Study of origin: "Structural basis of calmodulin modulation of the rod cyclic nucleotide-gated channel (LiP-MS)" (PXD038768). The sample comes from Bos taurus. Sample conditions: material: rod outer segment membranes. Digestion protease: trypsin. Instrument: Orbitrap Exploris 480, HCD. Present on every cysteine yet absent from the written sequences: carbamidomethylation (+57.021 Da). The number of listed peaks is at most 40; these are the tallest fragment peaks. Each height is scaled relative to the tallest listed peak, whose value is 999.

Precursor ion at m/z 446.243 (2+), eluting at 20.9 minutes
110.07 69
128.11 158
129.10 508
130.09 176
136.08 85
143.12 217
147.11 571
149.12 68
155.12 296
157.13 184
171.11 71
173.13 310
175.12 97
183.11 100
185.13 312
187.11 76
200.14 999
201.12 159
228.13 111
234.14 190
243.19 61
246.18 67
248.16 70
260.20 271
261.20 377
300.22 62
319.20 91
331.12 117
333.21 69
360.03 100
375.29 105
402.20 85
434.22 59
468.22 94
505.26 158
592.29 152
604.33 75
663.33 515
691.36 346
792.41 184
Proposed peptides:
1. VTSVADATK (99%)
Elemental formula: C37H66N10O15
Explained intensity: 36%
Backbone bonds with an ion: 8 of 8
From protein: Signal regulatory protein alpha (SIRPA, A0A3Q1M4J0)
Protein positions: 224-232
Organism: Bos taurus
Precursor neutral mass: 890.471 Da
Peaks accounted for: 129.10 [y1-H2O] | 130.09 [y1-NH3] | 147.11 [y1] | 173.13 [a2] | 183.11 [b2-H2O] | 201.12 [b2] | 248.16 [y2] | 319.20 [y3] | 434.22 [y4] | 505.26 [y5] | 604.33 [y6] | 691.36 [y7] | 792.41 [y8]